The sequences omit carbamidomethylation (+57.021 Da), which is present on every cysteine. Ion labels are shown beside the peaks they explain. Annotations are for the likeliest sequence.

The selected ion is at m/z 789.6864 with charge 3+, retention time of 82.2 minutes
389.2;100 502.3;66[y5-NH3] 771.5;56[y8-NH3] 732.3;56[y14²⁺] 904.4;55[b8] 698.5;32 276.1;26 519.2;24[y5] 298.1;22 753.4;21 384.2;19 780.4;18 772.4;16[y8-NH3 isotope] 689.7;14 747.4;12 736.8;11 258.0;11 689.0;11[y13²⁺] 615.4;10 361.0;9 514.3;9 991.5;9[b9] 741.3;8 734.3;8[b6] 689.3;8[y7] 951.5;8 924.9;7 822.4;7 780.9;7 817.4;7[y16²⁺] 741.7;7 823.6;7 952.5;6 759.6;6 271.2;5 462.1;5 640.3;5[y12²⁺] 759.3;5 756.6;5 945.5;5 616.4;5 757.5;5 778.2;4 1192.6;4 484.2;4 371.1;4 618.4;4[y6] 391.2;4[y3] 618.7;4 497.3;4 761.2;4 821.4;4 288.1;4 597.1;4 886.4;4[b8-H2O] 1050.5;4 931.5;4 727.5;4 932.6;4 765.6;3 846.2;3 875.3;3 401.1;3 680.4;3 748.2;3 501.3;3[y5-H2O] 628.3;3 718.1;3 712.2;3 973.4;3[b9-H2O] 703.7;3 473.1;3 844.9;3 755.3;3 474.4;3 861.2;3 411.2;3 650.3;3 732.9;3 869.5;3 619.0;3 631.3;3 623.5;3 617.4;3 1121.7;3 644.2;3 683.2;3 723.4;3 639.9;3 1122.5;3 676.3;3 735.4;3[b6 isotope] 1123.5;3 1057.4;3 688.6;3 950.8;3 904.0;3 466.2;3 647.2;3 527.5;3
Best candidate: FEPTCVAVSPDDTCVAVGATDR
Reliability: 90%
Not ruled out: n/a
PTMs: only the fixed ones; Calculated monoisotopic mass: 2366.0519 Da; Error: -6.1 ppm; Matched intensity: 37%; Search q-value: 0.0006; Organism: Prymnesium parvum; Neutral mass: 2366.037 Da

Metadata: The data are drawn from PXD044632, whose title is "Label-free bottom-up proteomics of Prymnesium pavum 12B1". Species sampled: Prymnesium parvum. Enzymatic digestion was performed using trypsin. Acquisition details: instrument Orbitrap Fusion, fragmentation CID. The fragment scans are low resolution (about ±0.5 m/z).